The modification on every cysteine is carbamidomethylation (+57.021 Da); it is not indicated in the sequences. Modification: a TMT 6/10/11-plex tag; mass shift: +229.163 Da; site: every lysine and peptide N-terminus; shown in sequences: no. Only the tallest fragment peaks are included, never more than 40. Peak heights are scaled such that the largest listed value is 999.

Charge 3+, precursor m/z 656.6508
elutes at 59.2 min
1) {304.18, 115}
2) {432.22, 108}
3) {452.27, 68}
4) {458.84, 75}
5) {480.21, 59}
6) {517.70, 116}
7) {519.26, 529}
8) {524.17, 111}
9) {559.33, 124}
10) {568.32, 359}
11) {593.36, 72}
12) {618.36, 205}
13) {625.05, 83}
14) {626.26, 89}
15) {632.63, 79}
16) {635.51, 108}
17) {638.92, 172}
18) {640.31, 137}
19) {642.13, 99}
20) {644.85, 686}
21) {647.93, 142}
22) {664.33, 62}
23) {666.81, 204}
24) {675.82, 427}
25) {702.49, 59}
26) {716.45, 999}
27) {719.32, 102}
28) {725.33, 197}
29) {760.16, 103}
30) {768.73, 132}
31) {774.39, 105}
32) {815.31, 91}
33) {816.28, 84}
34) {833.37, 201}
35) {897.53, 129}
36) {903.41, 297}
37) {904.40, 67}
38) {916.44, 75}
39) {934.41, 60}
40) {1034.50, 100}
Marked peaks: y2 at 304.18, y3 at 432.22, y4 at 519.26, y5 at 618.36, y6 at 719.32, y7 at 833.37, y8 at 934.41, b5 at 774.39, b6 at 903.41, b6(2+) at 452.27, b7 at 1034.50, b7(2+) at 517.70, b10(2+) at 675.82, b11(2+) at 725.33, b12(2+) at 768.73, b14(2+) at 897.53, y6-NH3 at 702.49, y8-H2O at 916.44, y8-H2O(2+) at 458.84, b4-NH3 at 626.26, b8-H2O(2+) at 559.33, b10-H2O(2+) at 666.81, b11-H2O(2+) at 716.45, b8(2+) or b3-H2O at 568.32, b6 13C at 904.40
Proposed peptide: IENGMEMTNTVSQER (very high)
Elemental formula: C76[13C]4H135N22[15N]O30S2
Mass error: +0.7 ppm
Explained intensity: 70%
Cleavages seen: 10 of 14
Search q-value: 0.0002
Source protein: AT-rich interactive domain-containing protein 4A (ARID4A, P29374)
Protein's organism: Homo sapiens
Measured neutral mass: 1966.931 Da

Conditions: Source species: Homo sapiens. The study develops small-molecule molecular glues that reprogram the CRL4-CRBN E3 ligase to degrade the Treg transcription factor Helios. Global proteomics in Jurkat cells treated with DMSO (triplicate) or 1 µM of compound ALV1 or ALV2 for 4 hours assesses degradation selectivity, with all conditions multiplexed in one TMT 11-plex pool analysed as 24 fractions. Protein cleavage by trypsin. Spectra from Orbitrap Fusion Lumos, fragmentation method CID. Fragment masses are of low resolution, good to about 0.5 m/z.